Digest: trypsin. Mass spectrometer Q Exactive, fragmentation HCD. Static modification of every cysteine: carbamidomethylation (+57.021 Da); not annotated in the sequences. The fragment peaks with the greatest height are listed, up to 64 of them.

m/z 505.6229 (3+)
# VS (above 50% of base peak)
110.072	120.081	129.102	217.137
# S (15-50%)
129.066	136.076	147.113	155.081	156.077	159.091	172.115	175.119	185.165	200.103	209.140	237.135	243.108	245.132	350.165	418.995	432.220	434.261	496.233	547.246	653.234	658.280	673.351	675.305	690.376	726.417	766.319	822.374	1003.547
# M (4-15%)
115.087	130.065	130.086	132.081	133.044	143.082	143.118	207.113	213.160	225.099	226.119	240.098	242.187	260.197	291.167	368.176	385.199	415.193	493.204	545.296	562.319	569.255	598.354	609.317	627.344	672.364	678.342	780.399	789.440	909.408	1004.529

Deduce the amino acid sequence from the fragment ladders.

Precursor neutral mass is 1513.847 Da (m/z 505.6229, charge state 3+).

y series, reading in from the C-terminus, initial value water plus a proton (19.018):
y1 147.113: +128.095 = K
y2 260.197: +113.084 = L/I
y4 434.261: +174.064 = maybe S + S
y5 562.319: +128.058 = Q
y6 690.376: +128.057 = Q
y7 789.440: +99.064 = V
y9 1003.547: +214.107 = a mass that would fit D + V
Going from the last y ion to the whole peptide (MH+): 511.31 = an unresolved gap

Reading from the N-terminal end, the b series starts at a proton (1.007):
b 129.066: +128.059 = a mass that would fit Q, or A + G
b 200.103: +71.037 = A
b 627.344: +427.241 = an unresolved gap
b 726.417: +99.073 = V

Given the precursor mass, the b ion at 200.103 and the y ion at 1003.547 break bonds that are 312.21 apart: maybe R + R
Given the precursor mass, the b ion at 627.344 and the y ion at 1003.547 break bonds that are 115.03 apart: D

That gives <128.059>A<312.21>DVVQQ<174.064>LK; these steps do not settle the rest. Read L as L or I.

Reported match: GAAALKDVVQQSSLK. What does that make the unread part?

128.059: GA, 128.059 by calculation
312.21: ALK, 312.216 by calculation
174.064: SS, 174.064 by calculation
Whole peptide: calculated 1513.846 Da, measured 1513.847.

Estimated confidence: secure
Fragment ions: [(129.066, "b2"), (129.102, "y1-H2O"), (130.086, "y1-NH3"), (147.113, "y1"), (200.103, "b3"), (242.187, "y2-H2O"), (260.197, "y2"), (434.261, "y4"), (545.296, "y5-NH3"), (562.319, "y5"), (627.344, "b7"), (672.364, "y6-H2O"), (673.351, "y6-NH3"), (690.376, "y6"), (726.417, "b8"), (789.440, "y7"), (1003.547, "y9")]
Likely interfering peptide: HVMQLSFQDQER/3 at m/z 506.58, with y1 175.119, b2 237.135, b3 368.176, y3 432.220, b4 496.233, y4 547.246, b5 609.317, y5 675.305, y6 822.374, y7 909.408